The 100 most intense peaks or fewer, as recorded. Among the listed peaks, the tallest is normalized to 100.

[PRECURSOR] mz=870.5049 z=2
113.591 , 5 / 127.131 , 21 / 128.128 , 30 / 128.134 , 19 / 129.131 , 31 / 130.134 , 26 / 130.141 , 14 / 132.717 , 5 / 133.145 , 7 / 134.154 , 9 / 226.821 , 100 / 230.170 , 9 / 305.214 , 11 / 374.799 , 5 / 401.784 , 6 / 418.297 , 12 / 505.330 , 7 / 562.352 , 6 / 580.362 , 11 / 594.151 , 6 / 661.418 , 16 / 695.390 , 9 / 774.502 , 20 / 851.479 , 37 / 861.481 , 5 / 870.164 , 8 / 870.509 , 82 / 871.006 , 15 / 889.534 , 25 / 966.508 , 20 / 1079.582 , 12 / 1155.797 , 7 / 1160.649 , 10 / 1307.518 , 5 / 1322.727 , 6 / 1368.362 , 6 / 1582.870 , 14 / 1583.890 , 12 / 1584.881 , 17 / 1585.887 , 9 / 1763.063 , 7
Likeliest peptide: (tmtpro)-LSGVLN(deam)GVDEK(tmtpro) 99%
Modifications: a TMTpro tag on the N-terminus, deamidation on N6 and a TMTpro tag on K11 | Monoisotopic mass: 1738.9962 Da | Precursor mass error: -0.6 ppm | Bonds covered: 8 of 10 | Measured neutral mass: 1738.995 Da | Order taken from the database: G7-V8, E10-K11
Peak identities:
127.13	tag reporter
128.13	tag reporter
128.13	tag reporter
129.13	tag reporter
130.13	tag reporter
130.14	tag reporter
133.15	tag reporter
134.15	tag reporter
305.21	intact tag
418.30	b1
505.33	b2
562.35	b3
580.36	y2
661.42	b4
695.39	y3
774.50	b5
851.48	y5
870.51	prec^2
871.01	prec^2 iso1
889.53	b6
966.51	y6
1079.58	y7
1160.65	b9
1322.73	y10

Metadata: Digestion enzyme: trypsin. Note that the instrument was Orbitrap Fusion Lumos.